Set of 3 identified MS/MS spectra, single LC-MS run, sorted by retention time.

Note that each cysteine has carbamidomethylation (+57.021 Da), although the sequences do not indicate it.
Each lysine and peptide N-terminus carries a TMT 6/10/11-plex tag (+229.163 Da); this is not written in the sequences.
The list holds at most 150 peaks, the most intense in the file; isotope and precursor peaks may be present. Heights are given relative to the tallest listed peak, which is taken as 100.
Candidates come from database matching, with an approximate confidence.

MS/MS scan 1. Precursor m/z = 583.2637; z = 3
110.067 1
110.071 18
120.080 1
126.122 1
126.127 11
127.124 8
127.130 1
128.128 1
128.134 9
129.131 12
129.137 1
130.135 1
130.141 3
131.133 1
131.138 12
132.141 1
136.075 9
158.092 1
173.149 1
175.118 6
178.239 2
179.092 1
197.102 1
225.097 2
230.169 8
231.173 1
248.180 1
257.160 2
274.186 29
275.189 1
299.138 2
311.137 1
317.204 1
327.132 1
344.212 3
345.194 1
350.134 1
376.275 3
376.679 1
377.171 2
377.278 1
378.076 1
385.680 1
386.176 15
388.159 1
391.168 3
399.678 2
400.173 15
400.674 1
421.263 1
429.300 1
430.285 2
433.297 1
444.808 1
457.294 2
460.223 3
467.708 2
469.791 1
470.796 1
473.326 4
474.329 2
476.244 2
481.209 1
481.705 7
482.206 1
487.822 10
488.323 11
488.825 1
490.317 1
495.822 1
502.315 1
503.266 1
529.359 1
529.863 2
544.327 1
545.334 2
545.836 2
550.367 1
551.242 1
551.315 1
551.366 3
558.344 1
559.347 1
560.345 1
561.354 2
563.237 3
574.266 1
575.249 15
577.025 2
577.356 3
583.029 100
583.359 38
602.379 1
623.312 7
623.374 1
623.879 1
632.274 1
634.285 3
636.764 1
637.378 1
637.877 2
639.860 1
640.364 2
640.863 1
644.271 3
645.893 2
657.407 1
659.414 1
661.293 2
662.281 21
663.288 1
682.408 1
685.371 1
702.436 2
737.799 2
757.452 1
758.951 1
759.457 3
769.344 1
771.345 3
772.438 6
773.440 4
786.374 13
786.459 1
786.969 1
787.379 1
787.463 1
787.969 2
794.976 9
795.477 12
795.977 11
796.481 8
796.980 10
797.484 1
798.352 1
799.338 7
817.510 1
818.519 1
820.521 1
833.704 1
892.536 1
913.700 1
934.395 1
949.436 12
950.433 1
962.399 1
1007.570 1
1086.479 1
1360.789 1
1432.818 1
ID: DN(+0.98)DSHYYFSDVR
Confidence: confident
Error: +0.2 ppm | Protein match: Long-chain-fatty-acid--CoA ligase (ACSL5, A0ABI7W132) | Taxon: Felis catus
Matched peaks: 110.071: immonium H | 120.080: immonium F | 126.122: reporter | 126.127: reporter | 127.124: reporter | 127.130: reporter | 128.128: reporter | 128.134: reporter | 129.131: reporter | 129.137: reporter | 130.135: reporter | 130.141: reporter | 131.133: reporter | 131.138: reporter | 132.141: reporter iso1 | 136.075: immonium Y | 158.092: y1-NH3 | 175.118: y1 | 197.102: int(SH-CO) | 225.097: int(SH) | 230.169: cleaved tag | 231.173: cleaved tag iso1 | 257.160: y2-NH3 | 274.186: y2 | 275.189: y2 iso1 | 299.138: int(YY-CO) | 311.137: int(YF) | 317.204: a1 | 327.132: int(YY) | 345.194: b1 | 350.134: int(FSD) | 388.159: int(SHY) | 391.168: b5-H2O^2 | 400.173: b5^2 | 400.674: b5^2 iso1 | 460.223: b2 | 476.244: y4 | 481.705: b6^2 | 482.206: b6^2 iso1 | 563.237: b7^2 | 575.249: b3 | 623.312: y5 | 634.285: a4 | 636.764: b8^2 | 644.271: b4-H2O | 662.281: b4 | 663.288: b4 iso1 | 737.799: b10^2 | 769.344: y6-NH3 | 771.345: a5 | 786.374: y6 | 787.379: y6 iso1 | 799.338: b5 | 949.436: y7 | 950.433: y7 iso1 | 962.399: b6

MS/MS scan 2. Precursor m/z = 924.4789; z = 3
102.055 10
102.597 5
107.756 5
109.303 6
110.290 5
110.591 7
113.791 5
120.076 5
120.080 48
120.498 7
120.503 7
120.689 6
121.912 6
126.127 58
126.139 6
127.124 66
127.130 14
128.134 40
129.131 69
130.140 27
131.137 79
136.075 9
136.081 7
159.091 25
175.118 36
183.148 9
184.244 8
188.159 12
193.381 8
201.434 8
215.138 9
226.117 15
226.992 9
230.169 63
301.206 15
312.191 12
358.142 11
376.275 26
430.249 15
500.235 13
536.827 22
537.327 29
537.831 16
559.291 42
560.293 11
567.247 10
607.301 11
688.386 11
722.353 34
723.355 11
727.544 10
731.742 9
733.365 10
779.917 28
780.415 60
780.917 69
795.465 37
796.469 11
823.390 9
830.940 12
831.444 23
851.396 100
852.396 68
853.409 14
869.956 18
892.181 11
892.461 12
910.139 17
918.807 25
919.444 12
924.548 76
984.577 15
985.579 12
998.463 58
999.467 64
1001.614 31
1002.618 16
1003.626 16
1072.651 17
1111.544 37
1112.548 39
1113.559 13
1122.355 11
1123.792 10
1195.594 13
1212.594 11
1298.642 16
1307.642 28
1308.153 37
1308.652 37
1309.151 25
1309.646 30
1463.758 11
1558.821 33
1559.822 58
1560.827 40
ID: AEEYEFLTPMEEAPKGMLAR picked at isotope +1
Confidence: confident
Protein match: Rho GDP-dissociation inhibitor 1 (ARHGDIA, A0ABI7YR66) | Taxon: Felis catus
Matched peaks: 102.055: immonium E | 120.080: immonium F | 126.127: reporter | 127.124: reporter | 127.130: reporter | 128.134: reporter | 129.131: reporter | 130.140: reporter | 131.137: reporter | 136.075: immonium Y | 175.118: y1 | 230.169: cleaved tag | 301.206: b1 | 312.191: int(LTP) | 358.142: int(PME) | 430.249: b2 | 536.827: y8^2 | 537.327: y8^2 iso1 | 537.831: y8^2 iso2 | 559.291: b3 | 560.293: b3 iso1 | 722.353: b4 | 723.355: b4 iso1 | 779.917: y12^2 | 780.415: y12^2 iso1 | 780.917: y12^2 iso2 | 851.396: b5 | 852.396: b5 iso1 | 984.577: y7-NH3 | 985.579: y7-NH3 iso1 | 998.463: b6 | 999.467: b6 iso1 | 1001.614: y7 | 1002.618: y7 iso1 | 1003.626: y7 iso2 | 1072.651: y8 | 1111.544: b7 | 1112.548: b7 iso1 | 1113.559: b7 iso2 | 1212.594: b8 | 1298.642: b19^2 | 1558.821: y12 | 1559.822: y12 iso1 | 1560.827: y12 iso2

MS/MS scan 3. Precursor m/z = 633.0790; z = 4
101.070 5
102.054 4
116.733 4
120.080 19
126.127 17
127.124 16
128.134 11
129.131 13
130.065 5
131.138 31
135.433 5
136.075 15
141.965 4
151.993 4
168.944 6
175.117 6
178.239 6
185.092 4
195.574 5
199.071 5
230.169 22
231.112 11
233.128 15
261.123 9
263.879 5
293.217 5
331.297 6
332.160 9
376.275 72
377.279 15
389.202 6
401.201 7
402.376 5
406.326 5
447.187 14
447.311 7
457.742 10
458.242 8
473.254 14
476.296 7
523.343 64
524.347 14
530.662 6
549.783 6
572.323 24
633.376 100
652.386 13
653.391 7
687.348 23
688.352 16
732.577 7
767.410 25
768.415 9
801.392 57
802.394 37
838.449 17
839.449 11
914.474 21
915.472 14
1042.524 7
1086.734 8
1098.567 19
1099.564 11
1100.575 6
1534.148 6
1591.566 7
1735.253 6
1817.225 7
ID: ENVDNLQSSLTPYADEFK picked at isotope +1
Confidence: confident
Protein match: Apolipoprotein A-IV (APOA4, M3W955) | Taxon: Felis catus
Matched peaks: 101.070: immonium Q | 102.054: immonium E | 120.080: immonium F | 126.127: reporter | 127.124: reporter | 128.134: reporter | 129.131: reporter | 131.138: reporter | 136.075: immonium Y | 230.169: cleaved tag | 233.128: int(PY-CO) | 261.123: int(PY) | 332.160: int(PYA) | 376.275: y1 | 377.279: y1 iso1 | 389.202: int(SSLT) | 447.187: int(PYAD) | 473.254: b2 | 523.343: y2 | 524.347: y2 iso1 | 549.783: y7^2 | 572.323: b3 | 652.386: y3 | 653.391: y3 iso1 | 687.348: b4 | 688.352: b4 iso1 | 767.410: y4 | 768.415: y4 iso1 | 801.392: b5 | 802.394: b5 iso1 | 838.449: y5 | 839.449: y5 iso1 | 914.474: b6 | 915.472: b6 iso1 | 1042.524: b7 | 1098.567: y7 | 1099.564: y7 iso1 | 1100.575: y7 iso2

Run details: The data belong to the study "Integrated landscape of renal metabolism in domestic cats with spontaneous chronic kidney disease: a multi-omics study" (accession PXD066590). Source organism: Felis catus. Experimental condition: material: kidney cortex. The proteins underwent trypsin digestion. These spectra were measured on Orbitrap Fusion Lumos.